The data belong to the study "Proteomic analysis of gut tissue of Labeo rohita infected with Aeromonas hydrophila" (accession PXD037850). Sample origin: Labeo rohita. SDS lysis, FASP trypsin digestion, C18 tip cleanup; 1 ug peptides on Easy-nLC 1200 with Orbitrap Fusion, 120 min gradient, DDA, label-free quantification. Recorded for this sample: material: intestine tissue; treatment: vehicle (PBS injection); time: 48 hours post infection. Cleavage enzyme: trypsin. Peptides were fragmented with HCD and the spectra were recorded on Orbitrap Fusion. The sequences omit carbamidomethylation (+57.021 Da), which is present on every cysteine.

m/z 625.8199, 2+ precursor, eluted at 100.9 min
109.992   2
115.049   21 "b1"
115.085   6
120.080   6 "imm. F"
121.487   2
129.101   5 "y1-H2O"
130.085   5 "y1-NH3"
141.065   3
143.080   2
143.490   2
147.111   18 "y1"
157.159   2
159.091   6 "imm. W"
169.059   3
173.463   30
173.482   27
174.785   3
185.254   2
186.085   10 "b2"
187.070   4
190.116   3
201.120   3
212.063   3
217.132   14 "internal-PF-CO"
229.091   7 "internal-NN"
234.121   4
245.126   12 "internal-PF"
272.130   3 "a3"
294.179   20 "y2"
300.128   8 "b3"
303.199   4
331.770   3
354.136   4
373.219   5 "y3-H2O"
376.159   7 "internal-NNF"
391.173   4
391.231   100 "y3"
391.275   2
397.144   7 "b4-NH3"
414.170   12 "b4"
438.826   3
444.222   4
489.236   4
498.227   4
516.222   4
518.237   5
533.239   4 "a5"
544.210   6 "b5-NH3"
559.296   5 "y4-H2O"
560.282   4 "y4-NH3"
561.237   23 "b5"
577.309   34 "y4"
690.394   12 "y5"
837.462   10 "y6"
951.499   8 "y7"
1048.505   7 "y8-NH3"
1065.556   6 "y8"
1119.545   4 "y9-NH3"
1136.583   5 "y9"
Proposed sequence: (carb)-AANNFLWPFK, 0.85
Calculated mass: 1249.6244 Da | Precursor error: +0.7 ppm | Intensity explained: 73% | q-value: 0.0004 | From protein: Large ribosomal subunit protein uL30 (ROHU_033250, A0A498LJU3) | Species: Labeo rohita | Observed mass: 1249.625 Da | Order taken from the database: none